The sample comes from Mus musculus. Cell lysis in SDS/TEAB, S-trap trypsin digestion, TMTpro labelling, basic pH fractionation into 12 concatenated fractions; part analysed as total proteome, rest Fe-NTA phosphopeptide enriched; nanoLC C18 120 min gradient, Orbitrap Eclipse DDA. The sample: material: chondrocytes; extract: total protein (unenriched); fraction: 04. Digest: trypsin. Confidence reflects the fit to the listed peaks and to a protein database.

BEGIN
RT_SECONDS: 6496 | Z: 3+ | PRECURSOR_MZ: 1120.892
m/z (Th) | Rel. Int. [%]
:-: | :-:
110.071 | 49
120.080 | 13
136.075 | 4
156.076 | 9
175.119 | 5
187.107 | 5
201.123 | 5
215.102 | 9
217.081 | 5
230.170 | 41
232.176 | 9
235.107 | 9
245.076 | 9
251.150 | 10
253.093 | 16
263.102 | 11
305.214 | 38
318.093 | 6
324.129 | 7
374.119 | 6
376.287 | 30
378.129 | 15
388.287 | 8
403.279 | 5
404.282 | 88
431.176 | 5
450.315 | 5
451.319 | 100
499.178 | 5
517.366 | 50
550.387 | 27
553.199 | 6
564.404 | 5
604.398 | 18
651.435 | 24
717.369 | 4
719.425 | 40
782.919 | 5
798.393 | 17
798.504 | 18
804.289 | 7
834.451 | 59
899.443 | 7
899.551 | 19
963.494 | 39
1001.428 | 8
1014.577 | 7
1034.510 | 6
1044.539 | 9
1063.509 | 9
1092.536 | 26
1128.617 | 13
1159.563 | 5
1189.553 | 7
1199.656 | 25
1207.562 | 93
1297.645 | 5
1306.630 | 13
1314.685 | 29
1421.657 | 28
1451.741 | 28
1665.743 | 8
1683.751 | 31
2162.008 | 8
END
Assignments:
451.32: y1
550.39: y2
651.44: y3
798.50: y4
899.55: y5
1014.58: y6
1128.62: y7
1199.66: y8
1314.69: y9
1451.74: y10
782.92: y11(2+)
404.28: b1
517.37: b2
604.40: b3
719.43: b4
834.45: b5
963.49: b6
1092.54: b7
1207.56: b8
1306.63: b9
1421.66: b10
1683.75: b12
2162.01: b16
717.37: y10-H2O(2+)
1189.55: b8-H2O
1665.74: b12-H2O
376.29: a1
187.11: internal DV-CO
201.12: internal LS
215.10: internal DV
217.08: internal DT
235.11: internal DF-CO
245.08: internal DE
251.15: internal IH
253.09: internal HN[+0.9840]
263.10: internal DF
318.09: internal SDD
324.13: internal HN[+0.9840]A
374.12: internal DEE
378.13: internal DFD
431.18: internal LSDD
110.07: immonium H
120.08: immonium F
305.21: cleaved tag
Putative peptide: [+304.2071]-VLSDDEEDVDFDIIHN[+0.9840]ANDTFTVK[+304.2071]
Match confidence: 99%
Calculated mass: 3359.6542 Da
Matched intensity: 86%
Bond coverage: 22 of 23
Taxon: Mus musculus
Neutral mass: 3359.654 Da
Order not shown by the fragments: F11-D12